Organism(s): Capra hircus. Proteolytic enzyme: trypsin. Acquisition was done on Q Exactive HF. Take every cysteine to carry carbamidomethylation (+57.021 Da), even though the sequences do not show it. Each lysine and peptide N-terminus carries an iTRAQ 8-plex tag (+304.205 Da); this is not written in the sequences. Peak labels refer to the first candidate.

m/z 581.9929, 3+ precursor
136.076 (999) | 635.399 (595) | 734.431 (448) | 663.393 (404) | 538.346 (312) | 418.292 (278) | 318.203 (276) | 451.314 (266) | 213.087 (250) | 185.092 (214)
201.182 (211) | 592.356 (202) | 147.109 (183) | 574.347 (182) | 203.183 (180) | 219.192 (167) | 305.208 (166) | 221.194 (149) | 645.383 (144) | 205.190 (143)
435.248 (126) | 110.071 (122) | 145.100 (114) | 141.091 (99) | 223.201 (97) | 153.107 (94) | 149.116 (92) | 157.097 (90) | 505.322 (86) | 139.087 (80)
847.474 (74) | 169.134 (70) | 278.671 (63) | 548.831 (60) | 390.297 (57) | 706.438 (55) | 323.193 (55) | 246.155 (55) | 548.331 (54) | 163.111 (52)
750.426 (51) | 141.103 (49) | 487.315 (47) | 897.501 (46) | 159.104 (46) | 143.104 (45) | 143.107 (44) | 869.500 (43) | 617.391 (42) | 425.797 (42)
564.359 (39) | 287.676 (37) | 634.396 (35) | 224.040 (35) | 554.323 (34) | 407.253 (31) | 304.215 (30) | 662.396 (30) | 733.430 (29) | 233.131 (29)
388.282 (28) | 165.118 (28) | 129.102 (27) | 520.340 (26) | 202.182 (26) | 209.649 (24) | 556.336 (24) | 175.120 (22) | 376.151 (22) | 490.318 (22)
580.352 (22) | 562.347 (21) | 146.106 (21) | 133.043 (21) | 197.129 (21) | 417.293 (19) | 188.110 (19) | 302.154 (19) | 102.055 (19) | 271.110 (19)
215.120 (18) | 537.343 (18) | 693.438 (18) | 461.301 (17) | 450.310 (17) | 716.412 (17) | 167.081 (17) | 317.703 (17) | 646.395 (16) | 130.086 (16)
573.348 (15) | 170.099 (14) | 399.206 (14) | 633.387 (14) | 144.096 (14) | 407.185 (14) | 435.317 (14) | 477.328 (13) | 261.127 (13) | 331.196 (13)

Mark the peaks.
[(451.314, "y1"), (538.346, "y2"), (635.399, "y3"), (318.203, "y3(2+)"), (750.426, "y4"), (847.474, "y5"), (418.292, "b1"), (505.322, "b2"), (592.356, "b3"), (663.393, "b4"), (734.431, "b5"), (897.501, "b6"), (520.340, "y2-18"), (617.391, "y3-18"), (487.315, "b2-18"), (574.347, "b3-18"), (645.383, "b4-18"), (716.412, "b5-18"), (390.297, "a1"), (477.328, "a2"), (564.359, "a3"), (706.438, "a5"), (869.500, "a6"), (157.097, "int(PS-28)"), (167.081, "int(PS-18)"), (185.092, "int(PS)"), (213.087, "int(PD)"), (136.076, "immonium Y"), (305.208, "tag ion")]

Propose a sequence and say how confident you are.
LSSAAYPDPSK (firm)

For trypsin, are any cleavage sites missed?
None present.

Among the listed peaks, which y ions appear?
y1, y2, y3, y4 and y5.

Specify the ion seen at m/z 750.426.
The peak at m/z 750.426 comes from y4, that is, the last 4 residues (DPSK), charge 1+.

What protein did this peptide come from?
Tyrosine--tRNA ligase (YARS1, A0A452EL91), residues 336 to 346 (not unique: other genes encoding it, 1).